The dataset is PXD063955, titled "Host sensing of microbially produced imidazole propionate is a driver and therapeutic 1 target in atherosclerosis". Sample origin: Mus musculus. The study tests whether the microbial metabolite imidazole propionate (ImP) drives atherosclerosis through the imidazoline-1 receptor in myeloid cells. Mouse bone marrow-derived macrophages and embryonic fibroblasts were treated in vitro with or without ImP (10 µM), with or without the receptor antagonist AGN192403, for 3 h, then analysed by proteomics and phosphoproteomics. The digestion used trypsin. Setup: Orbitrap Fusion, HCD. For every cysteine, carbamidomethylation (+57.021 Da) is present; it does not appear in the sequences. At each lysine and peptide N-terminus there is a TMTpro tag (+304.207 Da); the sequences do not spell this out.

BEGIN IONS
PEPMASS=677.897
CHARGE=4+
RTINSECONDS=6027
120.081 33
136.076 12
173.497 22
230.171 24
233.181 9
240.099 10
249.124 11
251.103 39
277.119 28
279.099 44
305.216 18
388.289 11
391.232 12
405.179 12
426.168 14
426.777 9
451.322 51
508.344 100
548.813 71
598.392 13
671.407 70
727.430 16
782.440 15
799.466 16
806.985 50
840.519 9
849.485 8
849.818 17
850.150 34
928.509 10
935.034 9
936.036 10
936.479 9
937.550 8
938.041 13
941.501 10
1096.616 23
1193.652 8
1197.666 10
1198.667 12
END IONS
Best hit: KDEDPENKIEFK
Confidence: very high, 99%
Modified residues: only the fixed ones; Elemental formula: C97[13C]28H202N20[15N]8O36; Monoisotopic mass: 2707.5539 Da; Intensity explained: 34%; Cleavages seen: 6 of 11; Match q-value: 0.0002; Protein match: Protein Red (Ik, Q9Z1M8); Taxon: Mus musculus; Residues whose order the peaks leave open: K1-D2, E3-D4, P5-K8
Peak identities:
b4^2: 548.813
y1: 451.322
y8^2: 806.985
imm(F): 120.081
b4: 1096.616
cleaved tag: 305.216
y3: 727.430
y2: 598.392
y4: 840.519
b8^2: 935.034
b2^2: 426.777